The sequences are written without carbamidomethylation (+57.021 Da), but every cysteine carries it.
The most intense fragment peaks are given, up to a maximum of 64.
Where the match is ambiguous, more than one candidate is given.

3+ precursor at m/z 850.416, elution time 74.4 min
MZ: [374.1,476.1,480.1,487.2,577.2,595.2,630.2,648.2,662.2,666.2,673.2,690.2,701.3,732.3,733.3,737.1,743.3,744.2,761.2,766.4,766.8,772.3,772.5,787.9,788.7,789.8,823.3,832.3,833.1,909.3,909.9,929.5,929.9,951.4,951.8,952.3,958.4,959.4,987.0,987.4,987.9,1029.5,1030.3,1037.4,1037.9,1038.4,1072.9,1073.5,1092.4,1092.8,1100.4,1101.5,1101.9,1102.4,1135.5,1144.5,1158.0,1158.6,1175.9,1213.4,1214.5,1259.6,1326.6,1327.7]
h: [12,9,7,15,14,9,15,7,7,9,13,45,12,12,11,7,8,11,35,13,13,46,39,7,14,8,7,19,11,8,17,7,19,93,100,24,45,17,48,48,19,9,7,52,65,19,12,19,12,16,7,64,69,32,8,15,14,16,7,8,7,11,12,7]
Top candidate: SFIGATAPLDGHPDVLPGGEAVADSR, 0.90
Monoisotopic mass: 2548.2558 Da | Intensity explained: 40% | Neutral mass: 2548.226 Da
Peaks accounted for:
* 951.8 = y19 2+
* 1101.9 = y23 2+
* 1037.9 = y21 2+
* 987.4 = y20 2+
* 958.4 = y10
* 690.2 = b14 2+
* 772.5 = y24 3+
* 1073.5 = y22 2+
* 959.4 = y10 isotope
* 1092.8 = y23-H2O 2+
* 1158.6 = y24 2+
* 1144.5 = b24 2+
* 788.7 = y16 2+
* 577.2 = b6
* 476.1 = b5
* 1135.5 = b24-H2O 2+
* 480.1 = y10 2+
* 648.2 = b7

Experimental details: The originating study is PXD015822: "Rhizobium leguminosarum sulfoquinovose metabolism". Organism: Rhizobium cf. leguminosarum. Experimental condition: material: whole cell lysate; treatment: sulfoquinovose. Digestion protease: trypsin. Instrument: LTQ Orbitrap Elite (fragmentation by CID). Fragments were measured at unit resolution, so match them within 0.5 m/z.